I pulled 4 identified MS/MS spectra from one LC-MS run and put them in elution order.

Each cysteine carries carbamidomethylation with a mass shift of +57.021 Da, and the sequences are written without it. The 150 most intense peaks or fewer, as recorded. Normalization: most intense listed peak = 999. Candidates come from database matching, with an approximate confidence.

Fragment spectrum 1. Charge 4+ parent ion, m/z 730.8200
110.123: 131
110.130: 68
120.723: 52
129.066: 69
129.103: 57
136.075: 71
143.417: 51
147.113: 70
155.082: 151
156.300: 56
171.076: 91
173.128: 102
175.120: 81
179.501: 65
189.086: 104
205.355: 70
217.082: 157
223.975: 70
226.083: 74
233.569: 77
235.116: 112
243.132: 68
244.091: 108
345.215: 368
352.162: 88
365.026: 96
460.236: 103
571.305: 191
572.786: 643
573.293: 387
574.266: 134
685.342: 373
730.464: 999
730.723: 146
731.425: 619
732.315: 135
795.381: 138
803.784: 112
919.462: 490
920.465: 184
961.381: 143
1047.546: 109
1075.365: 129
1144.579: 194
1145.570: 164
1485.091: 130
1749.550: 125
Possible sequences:
#1 TDSGMHAMEDQESLENPGAPHNPEPTK isolated at M+1, very likely, 90%
Peaks accounted for:
129.066: int(GA)
129.103: y1-H2O
147.113: y1
155.082: int(PG)
189.086: a2
217.082: b2
235.116: int(PH)
243.132: int(LE)
244.091: int(DQ)
345.215: y3
460.236: y8++
571.305: y5
572.786: y11++
573.293: y11++ iso1
685.342: y6
919.462: y8
920.465: y8 iso1
1075.365: b10
1144.579: y11

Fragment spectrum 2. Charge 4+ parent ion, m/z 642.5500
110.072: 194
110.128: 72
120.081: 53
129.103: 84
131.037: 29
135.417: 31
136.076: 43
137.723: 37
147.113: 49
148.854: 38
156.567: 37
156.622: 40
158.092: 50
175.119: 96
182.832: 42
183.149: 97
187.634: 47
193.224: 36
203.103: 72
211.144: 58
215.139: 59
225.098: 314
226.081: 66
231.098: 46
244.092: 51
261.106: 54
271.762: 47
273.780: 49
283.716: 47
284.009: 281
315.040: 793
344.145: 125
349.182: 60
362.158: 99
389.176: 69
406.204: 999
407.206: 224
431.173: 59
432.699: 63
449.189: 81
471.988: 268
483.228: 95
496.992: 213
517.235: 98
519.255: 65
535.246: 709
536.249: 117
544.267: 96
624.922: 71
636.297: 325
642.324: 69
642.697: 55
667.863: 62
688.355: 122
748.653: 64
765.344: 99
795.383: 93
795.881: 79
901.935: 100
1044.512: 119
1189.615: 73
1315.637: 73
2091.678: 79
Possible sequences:
#1 SHHSISSQTFEHPLVN[Deamidated]ETEGSSR, very likely, 90%
#2 SHHSISSQ[Deamidated]TFEHPLVNETEGSSR, long shot, 5%
The fragments leave the site open.
Peaks accounted for (first sequence):
110.072: immonium H
120.081: immonium F
158.092: y1-NH3
175.119: y1
183.149: int(PL-CO)
203.103: int(ET-CO)
211.144: int(PL)
225.098: b2
231.098: int(ET)
344.145: b3-H2O
349.182: y3
362.158: b3
389.176: y4-NH3
406.204: y4
407.206: y4 iso1
431.173: b4-H2O
432.699: b8++
449.189: b4
483.228: b9++
517.235: y5-H2O
535.246: y5
536.249: y5 iso1
544.267: b5-H2O
636.297: y6
765.344: y7
901.935: b16++

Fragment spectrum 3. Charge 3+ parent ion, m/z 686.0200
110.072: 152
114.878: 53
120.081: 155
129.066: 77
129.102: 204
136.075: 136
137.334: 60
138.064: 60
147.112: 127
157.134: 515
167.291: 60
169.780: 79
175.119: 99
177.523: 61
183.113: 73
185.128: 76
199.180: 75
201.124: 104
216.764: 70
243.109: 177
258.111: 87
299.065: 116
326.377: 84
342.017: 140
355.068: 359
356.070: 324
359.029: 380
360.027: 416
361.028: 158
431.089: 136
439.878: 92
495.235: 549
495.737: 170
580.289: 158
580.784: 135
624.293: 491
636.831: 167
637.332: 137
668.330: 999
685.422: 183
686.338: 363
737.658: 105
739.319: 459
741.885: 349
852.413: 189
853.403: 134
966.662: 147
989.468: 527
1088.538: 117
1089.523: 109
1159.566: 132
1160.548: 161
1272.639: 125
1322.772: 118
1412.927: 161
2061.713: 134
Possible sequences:
#1 ALNQEQVIAVHIDNGFMR isolated at M+1, very likely, 90%
Peaks accounted for:
110.072: immonium H
120.081: immonium F
157.134: a2
175.119: y1
185.128: b2
243.109: int(NQ)
258.111: int(QE)
495.235: y8++
495.737: y8++ iso1
580.289: y10++
624.293: y5
636.831: y11++
637.332: y11++ iso1
739.319: y6
741.885: y13-NH3++
852.413: y7
989.468: y8
1088.538: y9
1159.566: y10
1272.639: y11

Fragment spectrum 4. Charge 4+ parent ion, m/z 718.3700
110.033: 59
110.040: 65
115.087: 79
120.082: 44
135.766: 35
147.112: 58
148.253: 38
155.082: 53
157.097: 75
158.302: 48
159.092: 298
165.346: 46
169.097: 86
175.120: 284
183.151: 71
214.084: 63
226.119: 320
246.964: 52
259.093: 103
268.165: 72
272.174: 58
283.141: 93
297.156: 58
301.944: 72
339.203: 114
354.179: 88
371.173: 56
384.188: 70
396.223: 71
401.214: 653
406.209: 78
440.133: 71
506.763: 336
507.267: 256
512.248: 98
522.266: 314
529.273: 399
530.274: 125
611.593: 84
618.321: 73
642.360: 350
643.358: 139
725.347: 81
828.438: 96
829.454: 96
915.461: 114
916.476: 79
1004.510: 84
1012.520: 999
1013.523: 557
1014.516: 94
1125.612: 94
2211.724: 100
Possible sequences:
#1 GSSPLGPAGLGAEEPAAGPQLPSWLQPER isolated at M+1, very likely, 90%
Peaks accounted for:
155.082: int(GP)
159.092: immonium W
169.097: int(PA)
175.120: y1
214.084: b3-H2O
226.119: int(PQ)
259.093: int(EE)
268.165: int(PLG)
283.141: int(GPQ)
297.156: int(PAAG)
339.203: int(PQL)
354.179: int(AGPQ)
371.173: int(PSW)
384.188: y3-NH3
396.223: int(GPQL)
401.214: y3
406.209: y6-NH3++
506.763: y8++
507.267: y8++ iso1
512.248: y4-NH3
522.266: int(PAAGPQ)
529.273: y4
530.274: y4 iso1
618.321: y10-H2O++
642.360: y5
643.358: y5 iso1
828.438: y6
915.461: y7
1012.520: y8
1013.523: y8 iso1
1125.612: y9

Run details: The sample was sourced from Homo sapiens. Peptides were generated by digestion with trypsin. Fragmentation method: HCD.